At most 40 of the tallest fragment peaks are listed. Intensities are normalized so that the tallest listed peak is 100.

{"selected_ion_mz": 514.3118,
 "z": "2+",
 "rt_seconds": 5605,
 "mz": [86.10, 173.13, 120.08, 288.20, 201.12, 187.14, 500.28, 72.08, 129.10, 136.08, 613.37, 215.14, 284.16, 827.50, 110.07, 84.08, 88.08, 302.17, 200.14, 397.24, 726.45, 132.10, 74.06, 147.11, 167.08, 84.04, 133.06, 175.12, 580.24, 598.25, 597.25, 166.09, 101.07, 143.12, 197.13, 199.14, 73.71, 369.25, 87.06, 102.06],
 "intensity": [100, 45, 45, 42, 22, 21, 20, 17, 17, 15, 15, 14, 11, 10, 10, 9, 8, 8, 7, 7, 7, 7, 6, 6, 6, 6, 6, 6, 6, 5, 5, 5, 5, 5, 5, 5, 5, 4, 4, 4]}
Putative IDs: {"SLTIIPDIR": "almost certain, 99%"}
Modifications: none; Error: +1.7 ppm; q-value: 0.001; Measured neutral mass: 1026.609 Da; Order not fixed by the main ion series: S1-L2, P6-D7
Fragment annotation: 74.06 imm. T | 86.10 imm. L/I | 173.13 a2 | 175.12 y1 | 187.14 LT-CO internal | 197.13 LT-H2O internal | 201.12 b2 | 215.14 LT internal | 284.16 b3-H2O | 288.20 y2 | 302.17 b3 | 397.24 b4-H2O | 500.28 y4 | 613.37 y5 | 726.45 y6 | 827.50 y7

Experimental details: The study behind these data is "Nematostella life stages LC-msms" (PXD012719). In terms of species, the sample is from Nematostella vectensis. The peptides result from digestion with trypsin. The peptide ions were fragmented by HCD; the mass spectrometer was Q Exactive.